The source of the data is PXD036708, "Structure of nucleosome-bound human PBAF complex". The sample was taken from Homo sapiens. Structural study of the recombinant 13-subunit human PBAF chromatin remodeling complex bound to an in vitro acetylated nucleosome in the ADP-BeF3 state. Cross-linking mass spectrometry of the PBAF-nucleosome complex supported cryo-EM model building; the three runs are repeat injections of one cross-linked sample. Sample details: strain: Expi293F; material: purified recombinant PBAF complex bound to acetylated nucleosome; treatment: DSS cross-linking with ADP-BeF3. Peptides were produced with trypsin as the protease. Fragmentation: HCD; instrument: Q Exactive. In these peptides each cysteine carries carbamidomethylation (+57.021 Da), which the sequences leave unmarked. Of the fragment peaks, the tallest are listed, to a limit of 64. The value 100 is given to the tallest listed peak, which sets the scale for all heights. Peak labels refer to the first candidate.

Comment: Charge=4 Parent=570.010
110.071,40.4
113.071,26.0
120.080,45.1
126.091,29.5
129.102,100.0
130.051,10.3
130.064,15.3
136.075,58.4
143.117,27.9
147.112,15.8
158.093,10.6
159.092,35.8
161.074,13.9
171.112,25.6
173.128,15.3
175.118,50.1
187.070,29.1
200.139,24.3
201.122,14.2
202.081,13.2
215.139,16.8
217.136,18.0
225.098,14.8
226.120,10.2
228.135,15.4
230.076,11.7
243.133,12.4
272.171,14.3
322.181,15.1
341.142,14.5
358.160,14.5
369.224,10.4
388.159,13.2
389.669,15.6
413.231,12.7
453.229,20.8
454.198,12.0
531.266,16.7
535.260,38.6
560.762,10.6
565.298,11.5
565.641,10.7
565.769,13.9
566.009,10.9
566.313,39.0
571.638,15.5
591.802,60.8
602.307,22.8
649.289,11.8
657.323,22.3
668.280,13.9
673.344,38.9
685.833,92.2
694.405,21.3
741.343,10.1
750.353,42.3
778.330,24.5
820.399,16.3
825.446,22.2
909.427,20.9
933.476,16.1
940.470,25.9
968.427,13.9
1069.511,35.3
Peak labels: 120.080 Imm-F | 136.075 Imm-Y | 158.093 y1-17 | 175.118 y1 | 187.070 internal GE | 202.081 a2 | 215.139 internal IE-28 | 230.076 b2 | 243.133 internal IE | 341.142 b3-17 | 358.160 internal IED | 389.669 b7(2+) | 453.229 y3 | 535.260 y8(2+) | 566.313 y4 | 591.802 y9(2+) | 649.289 b6 | 657.323 y10(2+) | 685.833 y11(2+) | 694.405 y5 | 741.343 y12-18(2+) | 750.353 y12(2+) | 778.330 b7 | 825.446 y6 | 940.470 y7 | 1069.511 y8
Plausible peptides:
1. NDKYAGEEGMIEDMKLMFR (secure, 99%)
Mods: none
Elemental formula: C97H153N25O32S3
Theoretical neutral mass: 2276.0276 Da
Intensity explained: 50%
Protein match: Protein polybromo-1 (PBRM1, Q86U86)
Species: Homo sapiens
Residues whose order the peaks leave open: N1-D2, K3-G6, M17-F18
Probably mixed in: SHYVLYGLVAAMQPR (3+), giving 225.098 b2 | 272.171 y2 | 388.159 b3 | 531.266 y4 | 602.307 y5 | 673.344 y6 | 820.399 b7 | 933.476 b8